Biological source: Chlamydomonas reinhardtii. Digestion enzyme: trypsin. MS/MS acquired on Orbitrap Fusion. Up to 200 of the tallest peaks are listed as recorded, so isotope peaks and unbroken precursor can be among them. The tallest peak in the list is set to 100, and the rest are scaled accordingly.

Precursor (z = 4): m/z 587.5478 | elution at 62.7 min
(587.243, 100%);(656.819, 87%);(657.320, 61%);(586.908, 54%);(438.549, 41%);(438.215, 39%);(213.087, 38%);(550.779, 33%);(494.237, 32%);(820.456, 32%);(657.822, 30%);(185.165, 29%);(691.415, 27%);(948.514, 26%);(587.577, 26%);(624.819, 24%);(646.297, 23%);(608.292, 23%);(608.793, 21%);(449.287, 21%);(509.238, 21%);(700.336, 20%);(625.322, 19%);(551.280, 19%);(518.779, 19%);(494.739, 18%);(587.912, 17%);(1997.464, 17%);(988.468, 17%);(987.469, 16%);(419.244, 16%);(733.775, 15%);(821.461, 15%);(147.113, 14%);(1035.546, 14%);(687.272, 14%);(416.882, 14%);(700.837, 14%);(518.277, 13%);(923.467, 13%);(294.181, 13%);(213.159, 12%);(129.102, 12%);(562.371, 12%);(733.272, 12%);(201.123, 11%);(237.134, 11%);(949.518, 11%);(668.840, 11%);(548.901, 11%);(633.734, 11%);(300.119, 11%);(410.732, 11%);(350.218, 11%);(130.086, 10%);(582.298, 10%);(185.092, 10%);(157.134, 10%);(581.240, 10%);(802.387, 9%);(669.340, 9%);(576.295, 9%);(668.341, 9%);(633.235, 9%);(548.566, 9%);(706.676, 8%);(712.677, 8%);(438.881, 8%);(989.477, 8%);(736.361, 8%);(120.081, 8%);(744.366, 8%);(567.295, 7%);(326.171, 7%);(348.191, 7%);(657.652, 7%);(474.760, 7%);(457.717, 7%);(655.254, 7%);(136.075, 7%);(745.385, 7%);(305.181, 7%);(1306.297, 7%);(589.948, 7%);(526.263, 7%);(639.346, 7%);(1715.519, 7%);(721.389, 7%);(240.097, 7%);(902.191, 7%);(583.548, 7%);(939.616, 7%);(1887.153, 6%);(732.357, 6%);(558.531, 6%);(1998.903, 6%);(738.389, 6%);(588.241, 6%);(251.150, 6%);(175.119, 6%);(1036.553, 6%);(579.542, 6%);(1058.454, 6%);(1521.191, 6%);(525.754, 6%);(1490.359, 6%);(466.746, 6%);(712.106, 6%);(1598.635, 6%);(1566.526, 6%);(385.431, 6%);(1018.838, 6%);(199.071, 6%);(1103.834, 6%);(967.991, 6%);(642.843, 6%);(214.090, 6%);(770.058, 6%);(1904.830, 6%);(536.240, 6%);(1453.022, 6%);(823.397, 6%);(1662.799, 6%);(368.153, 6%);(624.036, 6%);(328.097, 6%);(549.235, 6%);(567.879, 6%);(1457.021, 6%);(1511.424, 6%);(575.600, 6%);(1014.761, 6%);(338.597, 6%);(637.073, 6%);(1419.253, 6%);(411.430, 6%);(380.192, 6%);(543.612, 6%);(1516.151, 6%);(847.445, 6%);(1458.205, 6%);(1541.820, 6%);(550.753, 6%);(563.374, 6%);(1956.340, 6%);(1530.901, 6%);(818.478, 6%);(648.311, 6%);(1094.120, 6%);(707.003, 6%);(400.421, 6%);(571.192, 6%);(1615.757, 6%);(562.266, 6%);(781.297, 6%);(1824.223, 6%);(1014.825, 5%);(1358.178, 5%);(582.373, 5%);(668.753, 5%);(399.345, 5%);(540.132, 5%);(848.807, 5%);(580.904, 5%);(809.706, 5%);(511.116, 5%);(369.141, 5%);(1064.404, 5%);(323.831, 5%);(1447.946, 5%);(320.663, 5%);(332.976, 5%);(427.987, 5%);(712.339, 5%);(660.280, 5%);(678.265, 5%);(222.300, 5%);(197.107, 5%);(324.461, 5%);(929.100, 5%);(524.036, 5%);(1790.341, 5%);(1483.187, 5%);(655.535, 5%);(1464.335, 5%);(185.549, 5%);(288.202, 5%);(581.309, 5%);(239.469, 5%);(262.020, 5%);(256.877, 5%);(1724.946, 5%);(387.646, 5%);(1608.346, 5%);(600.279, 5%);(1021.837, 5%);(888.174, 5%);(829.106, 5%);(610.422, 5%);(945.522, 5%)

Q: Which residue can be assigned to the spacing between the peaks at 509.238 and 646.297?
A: The match is histidine (H): gap 137.059, residue mass 137.059.

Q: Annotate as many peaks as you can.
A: 147.113 y1 +K; 305.181 y3 +GT; 509.238 y5 +GM[Oxidation]; 646.297 y6 +H; 802.387 y8 +GV; 987.469 y10 +GQ; 494.237 y10^2+; 550.779 y11^2+ +I; 608.292 y12^2+ +D; 656.819 y13^2+ +P; 438.215 y13^3+; 700.336 y14^2+ +S; 712.339 y20^3+; 213.159 b2 +VL; 449.287 b4 +VH; 562.371 b5 +I; 691.415 b6 +E; 820.456 b7 +E; 410.732 b7^2+; 948.514 b8 +Q; 474.760 b8^2+; 1035.546 b9 +S; 518.277 b9^2+; 129.102 y1-H2O; 130.086 y1-NH3; 582.298 y6-CH4SO; 738.389 y8-CH4SO; 923.467 y10-CH4SO; 1036.553 y11-CH4SO; 518.779 y11-CH4SO^2+; 576.295 y12-CH4SO^2+; 624.819 y13-CH4SO^2+; 648.311 y13-NH3^2+; 185.165 a2; 185.092 int(SP); 213.087 int(PD); 237.134 int(VH); 251.150 int(HI); 300.119 int(SPD); 326.171 int(PDI); 350.218 int(LVH); 380.192 int(HIE); 214.090 int(PD) 13C; 438.549 y13^3+ 13C; 438.881 y13^3+ 13C2; 494.739 y10^2+ 13C; 551.280 y11^2+ 13C; 563.374 b5 13C; 608.793 y12^2+ 13C; 625.322 y13-CH4SO^2+ 13C; 657.320 y13^2+ 13C; 657.822 y13^2+ 13C2; 700.837 y14^2+ 13C; 712.677 y20^3+ 13C; 821.461 b7 13C; 949.518 b8 13C; 988.468 y10 13C; 989.477 y10 13C2

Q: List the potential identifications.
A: {"VLVHIEEQSPDIGQGVHGM[Oxidation]GTK": "near certain"}

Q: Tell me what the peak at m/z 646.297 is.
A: The signal at m/z 646.297 corresponds to y6, namely the last 6 residues (HGMGTK), charge 1+.